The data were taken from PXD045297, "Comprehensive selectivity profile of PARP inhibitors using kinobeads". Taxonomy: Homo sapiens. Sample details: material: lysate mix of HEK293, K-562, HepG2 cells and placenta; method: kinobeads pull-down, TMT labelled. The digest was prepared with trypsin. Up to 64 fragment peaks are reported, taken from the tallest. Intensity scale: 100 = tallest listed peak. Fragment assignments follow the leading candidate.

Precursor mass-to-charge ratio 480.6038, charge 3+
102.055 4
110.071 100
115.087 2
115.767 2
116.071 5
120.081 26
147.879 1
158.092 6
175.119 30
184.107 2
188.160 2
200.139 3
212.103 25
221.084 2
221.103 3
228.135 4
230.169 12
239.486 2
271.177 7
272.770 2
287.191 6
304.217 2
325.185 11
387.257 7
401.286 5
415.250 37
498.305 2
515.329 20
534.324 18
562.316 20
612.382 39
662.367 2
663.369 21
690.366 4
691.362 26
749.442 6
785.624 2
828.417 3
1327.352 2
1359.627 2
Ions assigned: 110.071 immonium H | 612.382 y5 | 415.250 b2 | 175.119 y1 | 691.362 b4 | 120.081 immonium F | 212.103 int. PN | 663.369 a4 | 562.316 b3 | 515.329 y4 | 534.324 a3 | 230.169 whole tag | 325.185 int. PNI | 271.177 y2-NH3 | 387.257 a2 | 749.442 y6 | 287.191 b1 | 158.092 y1-NH3 | 401.286 y3 | 102.055 immonium E | 228.135 int. NI | 200.139 int. NI-CO | 828.417 b5 | 184.107 int. PN-CO | 498.305 y4-NH3
Suggested sequence: [+229.1629]-GQFEHPNIIR 99%
Formula: C62[13C]4H103N18[15N]O17
Precursor mass error: +0.8 ppm
Taxon: Homo sapiens
Neutral mass: 1438.790 Da
Termini: one end was not made by the enzyme